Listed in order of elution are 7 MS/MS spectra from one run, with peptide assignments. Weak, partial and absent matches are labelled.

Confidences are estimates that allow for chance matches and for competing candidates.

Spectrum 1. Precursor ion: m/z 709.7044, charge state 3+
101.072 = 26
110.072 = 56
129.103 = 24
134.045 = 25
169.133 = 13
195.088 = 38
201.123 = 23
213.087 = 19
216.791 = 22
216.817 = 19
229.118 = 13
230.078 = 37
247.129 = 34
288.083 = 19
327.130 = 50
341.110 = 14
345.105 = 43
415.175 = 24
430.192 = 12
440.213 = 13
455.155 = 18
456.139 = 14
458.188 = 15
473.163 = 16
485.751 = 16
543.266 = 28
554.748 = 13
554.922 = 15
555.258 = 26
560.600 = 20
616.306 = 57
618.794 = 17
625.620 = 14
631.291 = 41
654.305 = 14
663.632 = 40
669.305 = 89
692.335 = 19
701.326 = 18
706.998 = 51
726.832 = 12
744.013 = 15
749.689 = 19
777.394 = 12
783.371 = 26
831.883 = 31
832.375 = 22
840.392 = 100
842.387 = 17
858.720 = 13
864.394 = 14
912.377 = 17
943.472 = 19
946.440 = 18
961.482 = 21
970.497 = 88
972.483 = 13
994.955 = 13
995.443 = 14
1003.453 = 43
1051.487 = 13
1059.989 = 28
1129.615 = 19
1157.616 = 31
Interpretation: GNPRPAPSPSPVPGTVPGASER (60%) or none of these (40%)
Identified fragments:
101.072 = 26 ?
110.072 = 56 ?
129.103 = 24 ?
134.045 = 25 ?
169.133 = 13 ?
195.088 = 38 ?
201.123 = 23 ?
213.087 = 19 ?
216.791 = 22 ?
216.817 = 19 ?
229.118 = 13 ?
230.078 = 37 ?
247.129 = 34 ?
288.083 = 19 ?
327.130 = 50 ?
341.110 = 14 ?
345.105 = 43 ?
415.175 = 24 ?
430.192 = 12 ?
440.213 = 13 ?
455.155 = 18 ?
456.139 = 14 ?
458.188 = 15 ?
473.163 = 16 ?
485.751 = 16 y10++
543.266 = 28 ?
554.748 = 13 ?
554.922 = 15 ?
555.258 = 26 ?
560.600 = 20 ?
616.306 = 57 y6
618.794 = 17 ?
625.620 = 14 ?
631.291 = 41 ?
654.305 = 14 ?
663.632 = 40 ?
669.305 = 89 ?
692.335 = 19 ?
701.326 = 18 ?
706.998 = 51 ?
726.832 = 12 ?
744.013 = 15 ?
749.689 = 19 ?
777.394 = 12 b8
783.371 = 26 ?
831.883 = 31 ?
832.375 = 22 ?
840.392 = 100 ?
842.387 = 17 ?
858.720 = 13 ?
864.394 = 14 ?
912.377 = 17 ?
943.472 = 19 b10-H2O
946.440 = 18 ?
961.482 = 21 b10
970.497 = 88 y10
972.483 = 13 ?
994.955 = 13 ?
995.443 = 14 ?
1003.453 = 43 ?
1051.487 = 13 ?
1059.989 = 28 ?
1129.615 = 19 a12
1157.616 = 31 b12

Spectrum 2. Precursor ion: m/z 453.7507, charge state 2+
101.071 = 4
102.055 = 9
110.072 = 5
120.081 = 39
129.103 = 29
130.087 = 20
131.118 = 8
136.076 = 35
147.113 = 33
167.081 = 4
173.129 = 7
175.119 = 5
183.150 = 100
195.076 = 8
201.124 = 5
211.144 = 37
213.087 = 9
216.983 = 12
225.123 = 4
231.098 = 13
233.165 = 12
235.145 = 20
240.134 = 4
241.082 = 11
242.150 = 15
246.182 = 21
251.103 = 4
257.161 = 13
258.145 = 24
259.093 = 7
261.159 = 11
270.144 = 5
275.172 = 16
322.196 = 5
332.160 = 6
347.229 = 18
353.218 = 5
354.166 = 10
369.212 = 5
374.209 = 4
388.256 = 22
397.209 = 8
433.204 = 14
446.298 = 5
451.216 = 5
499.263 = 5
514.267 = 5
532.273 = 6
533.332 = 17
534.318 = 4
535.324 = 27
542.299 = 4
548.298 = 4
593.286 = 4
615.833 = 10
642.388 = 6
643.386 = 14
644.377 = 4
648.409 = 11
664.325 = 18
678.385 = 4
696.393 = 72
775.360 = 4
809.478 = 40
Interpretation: EELFIQK (99%)
Mods: none
Backbone bonds with an ion: 5 of 6
Identified fragments:
101.071 = 4 immonium Q
102.055 = 9 a1
110.072 = 5 ?
120.081 = 39 immonium F
129.103 = 29 y1-H2O
130.087 = 20 y1-NH3
131.118 = 8 ?
136.076 = 35 ?
147.113 = 33 y1
167.081 = 4 ?
173.129 = 7 ?
175.119 = 5 ?
183.150 = 100 ?
195.076 = 8 ?
201.124 = 5 ?
211.144 = 37 ?
213.087 = 9 ?
216.983 = 12 ?
225.123 = 4 ?
231.098 = 13 a2
233.165 = 12 ?
235.145 = 20 ?
240.134 = 4 ?
241.082 = 11 b2-H2O
242.150 = 15 ?
246.182 = 21 ?
251.103 = 4 ?
257.161 = 13 y2-H2O
258.145 = 24 y2-NH3
259.093 = 7 b2
261.159 = 11 ?
270.144 = 5 ?
275.172 = 16 y2
322.196 = 5 ?
332.160 = 6 ?
347.229 = 18 ?
353.218 = 5 ?
354.166 = 10 b3-H2O
369.212 = 5 ?
374.209 = 4 ?
388.256 = 22 y3
397.209 = 8 ?
433.204 = 14 ?
446.298 = 5 ?
451.216 = 5 ?
499.263 = 5 ?
514.267 = 5 ?
532.273 = 6 ?
533.332 = 17 ?
534.318 = 4 ?
535.324 = 27 y4
542.299 = 4 ?
548.298 = 4 ?
593.286 = 4 ?
615.833 = 10 ?
642.388 = 6 ?
643.386 = 14 ?
644.377 = 4 ?
648.409 = 11 y5
664.325 = 18 ?
678.385 = 4 ?
696.393 = 72 ?
775.360 = 4 ?
809.478 = 40 ?
Likely also present: PLYSVTVK/2 at m/z 453.77, with b2 211.14, y2 246.18, y3 347.23, b3 374.21, y4 446.30, y5 533.33, y6 696.39, y7 809.48

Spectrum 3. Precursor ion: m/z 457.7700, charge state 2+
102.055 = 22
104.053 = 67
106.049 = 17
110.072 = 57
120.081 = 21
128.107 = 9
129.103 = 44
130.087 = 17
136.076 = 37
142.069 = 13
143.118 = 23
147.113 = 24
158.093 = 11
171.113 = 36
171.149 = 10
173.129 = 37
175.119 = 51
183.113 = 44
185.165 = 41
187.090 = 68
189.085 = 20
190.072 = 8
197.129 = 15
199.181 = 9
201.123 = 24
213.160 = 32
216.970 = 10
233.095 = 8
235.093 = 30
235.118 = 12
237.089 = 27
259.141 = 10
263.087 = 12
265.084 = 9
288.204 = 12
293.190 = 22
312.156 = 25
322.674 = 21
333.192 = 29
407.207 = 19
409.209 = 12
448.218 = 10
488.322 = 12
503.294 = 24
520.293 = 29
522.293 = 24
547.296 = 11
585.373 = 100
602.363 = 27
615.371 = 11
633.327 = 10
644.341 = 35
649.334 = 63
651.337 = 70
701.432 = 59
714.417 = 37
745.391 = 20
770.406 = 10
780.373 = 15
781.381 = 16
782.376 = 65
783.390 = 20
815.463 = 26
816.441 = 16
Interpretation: VTEPSILR (99%)
Mods: none
Backbone bonds with an ion: 6 of 7
Identified fragments:
102.055 = 22 immonium E
104.053 = 67 ?
106.049 = 17 ?
110.072 = 57 ?
120.081 = 21 ?
128.107 = 9 ?
129.103 = 44 ?
130.087 = 17 ?
136.076 = 37 ?
142.069 = 13 ?
143.118 = 23 ?
147.113 = 24 ?
158.093 = 11 y1-NH3
171.113 = 36 ?
171.149 = 10 ?
173.129 = 37 a2
175.119 = 51 y1
183.113 = 44 b2-H2O
185.165 = 41 ?
187.090 = 68 ?
189.085 = 20 ?
190.072 = 8 ?
197.129 = 15 ?
199.181 = 9 ?
201.123 = 24 b2
213.160 = 32 ?
216.970 = 10 ?
233.095 = 8 ?
235.093 = 30 ?
235.118 = 12 ?
237.089 = 27 ?
259.141 = 10 ?
263.087 = 12 ?
265.084 = 9 ?
288.204 = 12 y2
293.190 = 22 y5++
312.156 = 25 b3-H2O
322.674 = 21 ?
333.192 = 29 ?
407.207 = 19 ?
409.209 = 12 b4-H2O
448.218 = 10 ?
488.322 = 12 y4
503.294 = 24 ?
520.293 = 29 ?
522.293 = 24 ?
547.296 = 11 ?
585.373 = 100 y5
602.363 = 27 ?
615.371 = 11 ?
633.327 = 10 ?
644.341 = 35 ?
649.334 = 63 ?
651.337 = 70 ?
701.432 = 59 ?
714.417 = 37 y6
745.391 = 20 ?
770.406 = 10 ?
780.373 = 15 ?
781.381 = 16 ?
782.376 = 65 ?
783.390 = 20 ?
815.463 = 26 y7
816.441 = 16 ?
Likely also present: MMEIMTR/2 at m/z 456.21, with b2 263.09, y3 407.21, y4 520.29, y5 649.33, y6 780.37

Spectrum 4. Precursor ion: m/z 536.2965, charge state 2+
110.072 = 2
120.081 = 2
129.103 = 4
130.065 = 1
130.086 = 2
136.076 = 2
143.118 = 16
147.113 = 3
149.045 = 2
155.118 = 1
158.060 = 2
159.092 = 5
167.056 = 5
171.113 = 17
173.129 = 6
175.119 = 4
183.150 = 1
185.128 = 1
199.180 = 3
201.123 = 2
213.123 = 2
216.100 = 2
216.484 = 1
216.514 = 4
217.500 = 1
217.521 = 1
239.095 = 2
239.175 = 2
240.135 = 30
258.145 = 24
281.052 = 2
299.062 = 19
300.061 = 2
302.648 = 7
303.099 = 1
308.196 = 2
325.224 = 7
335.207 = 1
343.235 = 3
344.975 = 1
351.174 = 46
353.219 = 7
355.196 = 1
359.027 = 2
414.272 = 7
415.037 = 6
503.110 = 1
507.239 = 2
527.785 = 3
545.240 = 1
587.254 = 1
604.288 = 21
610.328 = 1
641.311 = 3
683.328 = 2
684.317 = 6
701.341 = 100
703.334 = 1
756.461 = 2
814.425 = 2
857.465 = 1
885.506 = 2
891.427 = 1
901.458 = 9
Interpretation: WEDKVPGLK (90%)
Mods: none
Backbone bonds with an ion: 4 of 8
Identified fragments:
110.072 = 2 ?
120.081 = 2 ?
129.103 = 4 y1-H2O
130.065 = 1 ?
130.086 = 2 y1-NH3
136.076 = 2 ?
143.118 = 16 ?
147.113 = 3 y1
149.045 = 2 ?
155.118 = 1 ?
158.060 = 2 ?
159.092 = 5 immonium W
167.056 = 5 ?
171.113 = 17 ?
173.129 = 6 ?
175.119 = 4 ?
183.150 = 1 ?
185.128 = 1 ?
199.180 = 3 ?
201.123 = 2 ?
213.123 = 2 ?
216.100 = 2 ?
216.484 = 1 ?
216.514 = 4 ?
217.500 = 1 ?
217.521 = 1 ?
239.095 = 2 ?
239.175 = 2 ?
240.135 = 30 ?
258.145 = 24 ?
281.052 = 2 ?
299.062 = 19 ?
300.061 = 2 ?
302.648 = 7 ?
303.099 = 1 ?
308.196 = 2 ?
325.224 = 7 ?
335.207 = 1 ?
343.235 = 3 ?
344.975 = 1 ?
351.174 = 46 ?
353.219 = 7 ?
355.196 = 1 ?
359.027 = 2 ?
414.272 = 7 y4
415.037 = 6 ?
503.110 = 1 ?
507.239 = 2 ?
527.785 = 3 prec-NH3++
545.240 = 1 ?
587.254 = 1 ?
604.288 = 21 ?
610.328 = 1 ?
641.311 = 3 ?
683.328 = 2 ?
684.317 = 6 ?
701.341 = 100 ?
703.334 = 1 ?
756.461 = 2 y7
814.425 = 2 ?
857.465 = 1 ?
885.506 = 2 y8
891.427 = 1 ?
901.458 = 9 ?
Likely also present: GLSLPPAC[Carbamidomethyl]TR/2 at m/z 536.29, with b2 171.11, y1 175.12, b3 258.15, y5 604.29, y6 701.34, y7 814.43, y8 901.46

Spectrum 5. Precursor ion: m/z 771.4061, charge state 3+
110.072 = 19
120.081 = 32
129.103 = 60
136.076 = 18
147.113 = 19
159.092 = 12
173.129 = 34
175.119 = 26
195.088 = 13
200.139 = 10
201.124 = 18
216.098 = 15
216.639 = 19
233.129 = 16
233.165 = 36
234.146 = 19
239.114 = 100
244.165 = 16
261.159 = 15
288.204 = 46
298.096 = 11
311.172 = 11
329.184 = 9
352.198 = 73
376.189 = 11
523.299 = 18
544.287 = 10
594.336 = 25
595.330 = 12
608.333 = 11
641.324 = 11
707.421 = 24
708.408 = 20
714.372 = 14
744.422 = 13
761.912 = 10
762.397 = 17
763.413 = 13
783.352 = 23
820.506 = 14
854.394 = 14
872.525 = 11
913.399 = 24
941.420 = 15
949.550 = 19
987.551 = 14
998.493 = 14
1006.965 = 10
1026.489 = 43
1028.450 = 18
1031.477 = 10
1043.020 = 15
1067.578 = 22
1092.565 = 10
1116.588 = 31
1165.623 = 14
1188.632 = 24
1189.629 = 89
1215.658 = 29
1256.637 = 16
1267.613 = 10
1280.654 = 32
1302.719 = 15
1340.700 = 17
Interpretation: KVAEQTFIKDDYLETISSPK (90%)
Mods: none
Backbone bonds with an ion: 6 of 19
Identified fragments:
110.072 = 19 ?
120.081 = 32 immonium F
129.103 = 60 y1-H2O
136.076 = 18 immonium Y
147.113 = 19 y1
159.092 = 12 ?
173.129 = 34 ?
175.119 = 26 ?
195.088 = 13 ?
200.139 = 10 ?
201.124 = 18 ?
216.098 = 15 ?
216.639 = 19 ?
233.129 = 16 ?
233.165 = 36 ?
234.146 = 19 ?
239.114 = 100 ?
244.165 = 16 y2
261.159 = 15 ?
288.204 = 46 ?
298.096 = 11 ?
311.172 = 11 ?
329.184 = 9 b6++
352.198 = 73 ?
376.189 = 11 ?
523.299 = 18 b9++
544.287 = 10 ?
594.336 = 25 ?
595.330 = 12 ?
608.333 = 11 ?
641.324 = 11 ?
707.421 = 24 ?
708.408 = 20 ?
714.372 = 14 ?
744.422 = 13 ?
761.912 = 10 ?
762.397 = 17 ?
763.413 = 13 ?
783.352 = 23 ?
820.506 = 14 ?
854.394 = 14 ?
872.525 = 11 ?
913.399 = 24 ?
941.420 = 15 ?
949.550 = 19 ?
987.551 = 14 ?
998.493 = 14 y17-H2O++
1006.965 = 10 ?
1026.489 = 43 ?
1028.450 = 18 ?
1031.477 = 10 ?
1043.020 = 15 y18++
1067.578 = 22 ?
1092.565 = 10 y19++
1116.588 = 31 ?
1165.623 = 14 ?
1188.632 = 24 ?
1189.629 = 89 ?
1215.658 = 29 ?
1256.637 = 16 ?
1267.613 = 10 y11
1280.654 = 32 ?
1302.719 = 15 ?
1340.700 = 17 ?

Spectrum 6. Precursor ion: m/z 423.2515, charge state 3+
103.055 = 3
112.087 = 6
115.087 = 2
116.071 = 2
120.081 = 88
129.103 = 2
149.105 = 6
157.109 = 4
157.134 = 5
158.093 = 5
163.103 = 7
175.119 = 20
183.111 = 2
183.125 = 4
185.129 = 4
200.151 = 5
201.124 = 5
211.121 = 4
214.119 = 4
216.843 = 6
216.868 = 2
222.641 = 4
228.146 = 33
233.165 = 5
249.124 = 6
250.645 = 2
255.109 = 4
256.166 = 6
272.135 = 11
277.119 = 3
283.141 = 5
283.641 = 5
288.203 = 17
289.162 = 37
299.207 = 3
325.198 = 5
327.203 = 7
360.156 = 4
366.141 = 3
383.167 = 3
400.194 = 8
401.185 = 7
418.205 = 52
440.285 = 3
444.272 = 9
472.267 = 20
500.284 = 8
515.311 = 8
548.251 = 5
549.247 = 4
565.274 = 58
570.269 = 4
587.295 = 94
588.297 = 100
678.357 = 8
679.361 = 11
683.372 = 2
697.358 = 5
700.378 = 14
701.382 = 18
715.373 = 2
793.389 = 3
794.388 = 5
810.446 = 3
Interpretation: IAAAILNTPDLR (90%)
Mods: none
Backbone bonds with an ion: 8 of 11
Identified fragments:
103.055 = 3 ?
112.087 = 6 immonium R-NH3
115.087 = 2 ?
116.071 = 2 ?
120.081 = 88 ?
129.103 = 2 ?
149.105 = 6 ?
157.109 = 4 y1-H2O
157.134 = 5 a2
158.093 = 5 y1-NH3
163.103 = 7 ?
175.119 = 20 y1
183.111 = 2 ?
183.125 = 4 ?
185.129 = 4 b2
200.151 = 5 ?
201.124 = 5 ?
211.121 = 4 ?
214.119 = 4 ?
216.843 = 6 ?
216.868 = 2 ?
222.641 = 4 ?
228.146 = 33 ?
233.165 = 5 ?
249.124 = 6 ?
250.645 = 2 y4++
255.109 = 4 ?
256.166 = 6 b3
272.135 = 11 ?
277.119 = 3 ?
283.141 = 5 ?
283.641 = 5 ?
288.203 = 17 y2
289.162 = 37 ?
299.207 = 3 a4
325.198 = 5 ?
327.203 = 7 b4
360.156 = 4 ?
366.141 = 3 ?
383.167 = 3 ?
400.194 = 8 ?
401.185 = 7 ?
418.205 = 52 ?
440.285 = 3 b5
444.272 = 9 ?
472.267 = 20 ?
500.284 = 8 y4
515.311 = 8 ?
548.251 = 5 ?
549.247 = 4 ?
565.274 = 58 ?
570.269 = 4 ?
587.295 = 94 ?
588.297 = 100 ?
678.357 = 8 ?
679.361 = 11 ?
683.372 = 2 ?
697.358 = 5 y6-H2O
700.378 = 14 ?
701.382 = 18 ?
715.373 = 2 y6
793.389 = 3 ?
794.388 = 5 ?
810.446 = 3 y7-H2O
Likely also present: RAPFDLFENR/3 at m/z 422.22, with b2 228.15, y2 289.16, b3 325.20, y3 418.21, b4 472.27, y4 565.27, b5 587.30, y5 678.36, b6 700.38, y6 793.39

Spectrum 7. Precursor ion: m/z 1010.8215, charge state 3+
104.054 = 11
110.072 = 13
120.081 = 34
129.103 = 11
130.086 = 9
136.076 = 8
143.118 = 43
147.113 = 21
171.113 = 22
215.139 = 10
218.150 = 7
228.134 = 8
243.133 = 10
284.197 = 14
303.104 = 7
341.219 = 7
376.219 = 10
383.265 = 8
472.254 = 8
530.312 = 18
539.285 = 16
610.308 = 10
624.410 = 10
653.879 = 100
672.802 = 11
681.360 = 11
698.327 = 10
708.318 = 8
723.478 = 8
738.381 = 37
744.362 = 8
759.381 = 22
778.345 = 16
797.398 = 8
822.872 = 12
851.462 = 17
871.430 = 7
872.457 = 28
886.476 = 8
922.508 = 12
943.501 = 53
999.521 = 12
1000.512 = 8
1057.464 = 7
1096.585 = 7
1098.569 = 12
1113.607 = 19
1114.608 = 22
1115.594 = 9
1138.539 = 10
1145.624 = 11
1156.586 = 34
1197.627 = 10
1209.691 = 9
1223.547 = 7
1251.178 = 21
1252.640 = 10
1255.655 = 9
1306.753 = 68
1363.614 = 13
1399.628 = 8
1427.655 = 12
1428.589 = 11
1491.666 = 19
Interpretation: SGPEYASFFAVMGASAAMVFSALGAAYGTAK (90%)
Mods: none
Backbone bonds with an ion: 13 of 30
Identified fragments:
104.054 = 11 immonium M
110.072 = 13 ?
120.081 = 34 immonium F
129.103 = 11 y1-H2O
130.086 = 9 y1-NH3
136.076 = 8 immonium Y
143.118 = 43 ?
147.113 = 21 y1
171.113 = 22 ?
215.139 = 10 ?
218.150 = 7 y2
228.134 = 8 ?
243.133 = 10 ?
284.197 = 14 ?
303.104 = 7 ?
341.219 = 7 ?
376.219 = 10 y4
383.265 = 8 ?
472.254 = 8 ?
530.312 = 18 ?
539.285 = 16 y5
610.308 = 10 y6
624.410 = 10 ?
653.879 = 100 ?
672.802 = 11 ?
681.360 = 11 y7
698.327 = 10 ?
708.318 = 8 ?
723.478 = 8 ?
738.381 = 37 y8
744.362 = 8 ?
759.381 = 22 ?
778.345 = 16 ?
797.398 = 8 ?
822.872 = 12 ?
851.462 = 17 y9
871.430 = 7 ?
872.457 = 28 y19++
886.476 = 8 ?
922.508 = 12 y10
943.501 = 53 ?
999.521 = 12 ?
1000.512 = 8 ?
1057.464 = 7 b10
1096.585 = 7 ?
1098.569 = 12 ?
1113.607 = 19 ?
1114.608 = 22 ?
1115.594 = 9 ?
1138.539 = 10 b11-H2O
1145.624 = 11 ?
1156.586 = 34 y12
1197.627 = 10 ?
1209.691 = 9 ?
1223.547 = 7 ?
1251.178 = 21 ?
1252.640 = 10 ?
1255.655 = 9 y13
1306.753 = 68 ?
1363.614 = 13 ?
1399.628 = 8 ?
1427.655 = 12 ?
1428.589 = 11 ?
1491.666 = 19 ?
Likely also present: IVAVIGAVVDVQFDEGLPPILNALEVQGR/3 at m/z 1011.24, with b3 284.20, b4 383.27, b7 624.41, b8 723.48, y8 886.48, y11 1209.69, y12 1306.75

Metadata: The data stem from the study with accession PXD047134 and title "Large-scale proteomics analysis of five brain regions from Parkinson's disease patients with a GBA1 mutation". The sample is from Homo sapiens. Non-targeted proteomics of post-mortem brain tissue from Parkinson's disease patients with a GBA1 mutation, idiopathic Parkinson's disease patients and matched controls. The study asks how protein levels and pathways differ between these groups across five brain regions. Sample conditions: material: brain tissue; clinical group: idiopathic Parkinson's disease. Proteins were digested with trypsin. The spectra come from Q Exactive HF, and fragmentation was by HCD.